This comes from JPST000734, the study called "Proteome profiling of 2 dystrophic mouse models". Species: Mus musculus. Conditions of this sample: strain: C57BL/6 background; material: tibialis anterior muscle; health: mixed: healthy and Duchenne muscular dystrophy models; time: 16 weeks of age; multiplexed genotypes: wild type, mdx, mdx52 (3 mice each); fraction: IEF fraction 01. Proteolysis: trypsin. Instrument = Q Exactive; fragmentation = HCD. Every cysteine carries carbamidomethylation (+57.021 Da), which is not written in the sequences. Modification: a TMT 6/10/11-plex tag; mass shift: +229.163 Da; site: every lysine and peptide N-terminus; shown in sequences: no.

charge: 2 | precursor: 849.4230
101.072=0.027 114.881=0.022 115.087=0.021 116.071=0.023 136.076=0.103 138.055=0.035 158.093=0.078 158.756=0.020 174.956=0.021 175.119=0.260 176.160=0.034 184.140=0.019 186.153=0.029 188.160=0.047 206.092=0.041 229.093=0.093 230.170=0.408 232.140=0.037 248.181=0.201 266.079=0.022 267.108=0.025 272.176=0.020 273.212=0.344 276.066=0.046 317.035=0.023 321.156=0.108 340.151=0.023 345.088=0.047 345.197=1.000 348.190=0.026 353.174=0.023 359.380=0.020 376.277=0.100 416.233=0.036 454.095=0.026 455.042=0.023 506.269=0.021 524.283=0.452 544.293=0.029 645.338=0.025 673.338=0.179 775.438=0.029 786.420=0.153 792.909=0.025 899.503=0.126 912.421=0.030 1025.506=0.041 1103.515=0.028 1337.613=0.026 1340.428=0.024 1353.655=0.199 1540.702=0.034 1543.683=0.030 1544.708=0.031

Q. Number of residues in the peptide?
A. Residue count: 12.

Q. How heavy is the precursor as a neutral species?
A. Mass (neutral) 1696.831 Da, computed as (m/z − 1.00728) × 2.

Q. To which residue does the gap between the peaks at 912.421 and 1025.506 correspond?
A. The interval measures 113.085 and matches leucine or isoleucine (L/I), residue mass 113.084.

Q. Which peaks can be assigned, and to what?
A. y1 +R (175.119), y4 +SVY (524.283), y7 +LCD (912.421), y8 +I (1025.506), y11 +AQE (1353.655), b1 +N[Deamidated] (345.197), b2 +A (416.233), b3 +Q (544.293), b4 +E (673.338), b5 +I (786.420), b6 +L (899.503), y1-NH3 (158.093), y2-NH3 (321.156), y4-H2O (506.269), a4 (645.338), int CD (276.066), imm Q (101.072), imm Y (136.076), intact tag (230.170)

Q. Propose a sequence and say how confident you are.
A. N[Deamidated]AQEILCDSVYR
Match probability: 0.99

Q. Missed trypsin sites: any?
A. No, none.